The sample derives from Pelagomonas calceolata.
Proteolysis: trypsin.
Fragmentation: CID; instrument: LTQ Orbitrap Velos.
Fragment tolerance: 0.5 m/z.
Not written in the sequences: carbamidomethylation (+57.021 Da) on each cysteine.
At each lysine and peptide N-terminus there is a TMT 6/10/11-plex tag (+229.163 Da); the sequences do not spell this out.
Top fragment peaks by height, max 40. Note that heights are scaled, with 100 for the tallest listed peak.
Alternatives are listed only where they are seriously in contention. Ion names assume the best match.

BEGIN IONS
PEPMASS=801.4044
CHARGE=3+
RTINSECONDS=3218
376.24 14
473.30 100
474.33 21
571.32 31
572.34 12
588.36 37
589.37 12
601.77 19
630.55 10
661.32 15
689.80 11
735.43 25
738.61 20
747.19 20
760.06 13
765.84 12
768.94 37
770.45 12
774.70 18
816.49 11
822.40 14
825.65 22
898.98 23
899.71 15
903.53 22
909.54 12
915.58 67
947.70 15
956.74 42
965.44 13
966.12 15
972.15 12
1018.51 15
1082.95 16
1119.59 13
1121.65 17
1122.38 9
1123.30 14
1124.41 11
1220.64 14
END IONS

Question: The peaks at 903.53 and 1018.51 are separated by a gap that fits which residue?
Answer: Gap: 114.98 | Match: aspartate (D) | Residue mass: 115.03

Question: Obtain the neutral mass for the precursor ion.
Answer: Mass (neutral) 2401.191 Da, computed as (m/z − 1.00728) × 3.

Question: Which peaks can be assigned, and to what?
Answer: y(1) (376.24), y(2) (473.30), y(2) isotope (474.33), y(3)-NH3 (571.32), y(3)-NH3 isotope (572.34), y(3) (588.36), y(3) isotope (589.37), b(10)-H2O^2 (601.77), b(11)-H2O^2 (630.55), b(5) (661.32), b(12)^2 (689.80), y(4) (735.43), y(5) (822.40), b(16)-H2O^2 (898.98), b(7) (903.53), y(6) (909.54), b(17)-H2O^2 (956.74), b(17)^2 (965.44), b(8) (1018.51), b(9) (1119.59), b(10) (1220.64)

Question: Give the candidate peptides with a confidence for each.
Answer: SGSSLELDTTGTDSSFDPK
Certainty: very high